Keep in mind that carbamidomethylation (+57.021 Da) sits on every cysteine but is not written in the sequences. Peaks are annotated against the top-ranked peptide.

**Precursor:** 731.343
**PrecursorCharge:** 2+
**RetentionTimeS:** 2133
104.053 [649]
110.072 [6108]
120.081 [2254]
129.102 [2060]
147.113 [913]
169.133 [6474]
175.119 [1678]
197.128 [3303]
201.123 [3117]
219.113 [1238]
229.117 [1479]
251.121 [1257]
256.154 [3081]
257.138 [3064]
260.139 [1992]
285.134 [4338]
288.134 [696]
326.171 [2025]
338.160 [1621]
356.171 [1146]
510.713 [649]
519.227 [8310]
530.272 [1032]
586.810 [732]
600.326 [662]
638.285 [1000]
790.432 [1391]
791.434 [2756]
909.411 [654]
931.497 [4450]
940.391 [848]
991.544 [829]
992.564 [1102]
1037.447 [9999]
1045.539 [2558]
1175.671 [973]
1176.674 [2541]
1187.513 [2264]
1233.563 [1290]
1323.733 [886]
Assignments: 175.12 y1 +R | 638.29 y5 | 940.39 y8 +GNM | 1037.45 y9 +P | 519.23 y9^2 | 1233.56 y11 +PV | 229.12 b2 +DI | 326.17 b3 +P | 510.71 y9-NH3^2 | 201.12 a2 | 104.05 immonium M
Possible sequences: {"DIPVPGNMGQYDR": 0.99}
Matched intensity: 33%; Protein: Lipoprotein (MXAN_2270, Q1DA32); Protein positions: 582-594; Neutral mass: 1460.671 Da; Stretches of unproven order: D1-I2, G6-M8, G9-D12

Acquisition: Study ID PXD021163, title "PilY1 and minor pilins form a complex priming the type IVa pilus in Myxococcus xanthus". Sample species: Myxococcus xanthus DK 1622. The digestion used trypsin. Instrument | Q Exactive.